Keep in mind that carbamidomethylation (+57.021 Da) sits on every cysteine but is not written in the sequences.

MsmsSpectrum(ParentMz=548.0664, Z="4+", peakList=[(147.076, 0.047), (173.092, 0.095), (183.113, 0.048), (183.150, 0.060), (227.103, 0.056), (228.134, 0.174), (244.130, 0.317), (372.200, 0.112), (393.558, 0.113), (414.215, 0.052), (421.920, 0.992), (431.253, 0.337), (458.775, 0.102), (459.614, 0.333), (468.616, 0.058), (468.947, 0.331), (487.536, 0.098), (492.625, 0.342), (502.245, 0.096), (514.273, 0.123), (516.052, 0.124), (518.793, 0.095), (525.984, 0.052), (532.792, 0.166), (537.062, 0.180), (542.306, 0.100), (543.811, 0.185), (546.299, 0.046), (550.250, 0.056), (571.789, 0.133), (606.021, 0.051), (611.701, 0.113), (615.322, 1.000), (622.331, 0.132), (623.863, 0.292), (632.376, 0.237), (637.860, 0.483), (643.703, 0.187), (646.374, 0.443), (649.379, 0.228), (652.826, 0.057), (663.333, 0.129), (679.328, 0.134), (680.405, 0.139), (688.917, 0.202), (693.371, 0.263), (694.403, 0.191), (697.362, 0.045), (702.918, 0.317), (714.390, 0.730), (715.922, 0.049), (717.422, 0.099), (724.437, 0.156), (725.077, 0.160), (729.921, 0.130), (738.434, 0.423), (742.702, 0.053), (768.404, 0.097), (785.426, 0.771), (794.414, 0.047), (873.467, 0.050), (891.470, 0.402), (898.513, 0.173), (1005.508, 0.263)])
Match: [-17.0265]-QVARYRPRAPIIAVTRNPQ
Confidence in the match: fairly high, 90%
Competing matches: none in contention
Modifications: cyclisation to pyroglutamate on the N-terminus | Elemental formula: C97H161N33O25 | Backbone bonds with an ion: 8 of 18 | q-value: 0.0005 | Protein: Pyruvate kinase PKM (Pkm, P52480) | Protein's organism: Mus musculus | Observed mass: 2188.236 Da
Peaks accounted for:
ion	m/z
y1	147.076
a2	183.113
y2-NH3	227.103
y2	244.130
internal TRN	372.200
b10^3	393.558
b11^3	431.253
b12^3	468.947
b13^3	492.625
y4	514.273
b9-NH3^2	532.792
p-NH3^4	543.811
y5	615.322
b11-NH3^2	637.860
b11^2	646.374
b17^3	649.379
b12-NH3^2	694.403
y6-NH3	697.362
b12^2	702.918
y6	714.390
b13-NH3^2	729.921
b13^2	738.434
y7-NH3	768.404
y7	785.426
y8	898.513

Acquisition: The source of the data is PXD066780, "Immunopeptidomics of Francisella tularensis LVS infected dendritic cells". No protease step here; the peptides were measured undigested. Data were collected on Q Exactive.